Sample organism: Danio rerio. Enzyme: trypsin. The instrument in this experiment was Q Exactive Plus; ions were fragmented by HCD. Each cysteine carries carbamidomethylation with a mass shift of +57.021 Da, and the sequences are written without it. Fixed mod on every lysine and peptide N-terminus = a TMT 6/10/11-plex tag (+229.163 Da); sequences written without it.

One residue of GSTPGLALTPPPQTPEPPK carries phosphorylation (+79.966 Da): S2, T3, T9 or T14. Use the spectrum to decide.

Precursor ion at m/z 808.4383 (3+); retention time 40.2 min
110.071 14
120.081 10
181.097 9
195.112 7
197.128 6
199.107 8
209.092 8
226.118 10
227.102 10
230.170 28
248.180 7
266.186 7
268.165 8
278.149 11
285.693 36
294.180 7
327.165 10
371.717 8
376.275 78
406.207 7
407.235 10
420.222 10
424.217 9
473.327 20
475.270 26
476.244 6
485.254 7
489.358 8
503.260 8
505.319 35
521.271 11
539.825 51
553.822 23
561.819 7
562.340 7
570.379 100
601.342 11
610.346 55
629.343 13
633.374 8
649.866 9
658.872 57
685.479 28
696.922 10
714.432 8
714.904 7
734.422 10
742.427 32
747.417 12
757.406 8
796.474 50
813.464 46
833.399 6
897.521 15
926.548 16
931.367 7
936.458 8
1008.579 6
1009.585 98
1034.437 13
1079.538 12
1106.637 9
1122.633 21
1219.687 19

The peptide is GSTPGLALT(ph)PPPQTPEPPK; the site is T9. What is seen for y9^2 at 610.346, y10^2 at 658.872 and y8 at 1122.633 fits T9 and does not fit T14. The modification must be on T9, not on T3, to fit b3 at 475.270, b6 at 742.427 and b7 at 813.464. Supporting ion data: b3 at 475.270, b6 at 742.427 and b7 at 813.464. Fit: T9, not S2.

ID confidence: 0.99
Annotation: [(181.097, "int TP-18"), (195.112, "int PP"), (199.107, "int TP"), (209.092, "int PE-18"), (226.118, "int PQ"), (227.102, "int PE"), (230.170, "cleaved tag"), (268.165, "int PGL"), (285.693, "y3^2"), (327.165, "int PQT"), (376.275, "y1"), (420.222, "int PPPQ"), (424.217, "int PPQT"), (473.327, "y2"), (475.270, "b3"), (521.271, "int PPPQT"), (561.819, "y8^2"), (570.379, "y3"), (601.342, "y9-18^2"), (610.346, "y9^2"), (629.343, "b5"), (649.866, "y10-18^2"), (658.872, "y10^2"), (714.432, "a6"), (742.427, "b6"), (796.474, "y5"), (813.464, "b7"), (897.521, "y6"), (926.548, "b8"), (1009.585, "b9-98"), (1106.637, "b10-98"), (1122.633, "y8"), (1219.687, "y9")]